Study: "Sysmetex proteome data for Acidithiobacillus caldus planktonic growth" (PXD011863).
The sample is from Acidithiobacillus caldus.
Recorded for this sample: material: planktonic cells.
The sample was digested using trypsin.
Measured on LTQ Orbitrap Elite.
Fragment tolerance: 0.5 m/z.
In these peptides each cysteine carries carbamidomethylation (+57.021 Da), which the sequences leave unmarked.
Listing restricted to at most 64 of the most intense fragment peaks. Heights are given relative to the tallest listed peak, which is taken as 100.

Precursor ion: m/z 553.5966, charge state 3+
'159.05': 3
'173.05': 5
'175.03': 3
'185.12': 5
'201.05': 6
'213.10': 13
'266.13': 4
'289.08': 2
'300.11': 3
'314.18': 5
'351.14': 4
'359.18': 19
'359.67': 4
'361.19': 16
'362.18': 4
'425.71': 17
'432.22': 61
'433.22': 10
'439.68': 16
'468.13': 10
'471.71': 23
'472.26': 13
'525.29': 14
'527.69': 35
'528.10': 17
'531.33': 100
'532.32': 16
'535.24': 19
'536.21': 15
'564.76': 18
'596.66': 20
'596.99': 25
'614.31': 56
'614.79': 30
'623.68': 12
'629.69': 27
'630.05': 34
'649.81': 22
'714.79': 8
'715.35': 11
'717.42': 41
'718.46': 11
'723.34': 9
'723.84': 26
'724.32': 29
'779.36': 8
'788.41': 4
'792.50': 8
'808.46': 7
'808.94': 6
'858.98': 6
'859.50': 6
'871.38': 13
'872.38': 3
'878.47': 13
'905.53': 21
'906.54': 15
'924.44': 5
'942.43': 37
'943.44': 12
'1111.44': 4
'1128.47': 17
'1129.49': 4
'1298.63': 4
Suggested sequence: IVSDGNGMN(-17.03)AWVAWR
Certainty: 0.35
Alternative assignments: IVSDGN(-17.03)GMNAWVAWR (prob. 0.35)
Measured neutral mass: 1657.768 Da
Peak labels (best match):
mz,ion
531.33,y4
432.22,y3
614.31,b12²⁺
717.42,y5
942.43,b10
723.84,y13²⁺
471.71,b10²⁺
649.81,b13²⁺
359.18,y5²⁺
564.76,b11²⁺
1128.47,b11
532.32,y4+i
361.19,y2
871.38,b9
213.10,b2
472.26,b5
943.44,b10+i
718.46,y5+i
433.22,y3+i
714.79,y13-H2O²⁺
185.12,a2
924.44,b10-H2O
1111.44,b11-NH3
788.41,y6
362.18,y2+i
1129.49,b11+i
1298.63,b13
266.13,y4²⁺
175.03,y1
872.38,b9+i
159.05,imm W
300.11,b3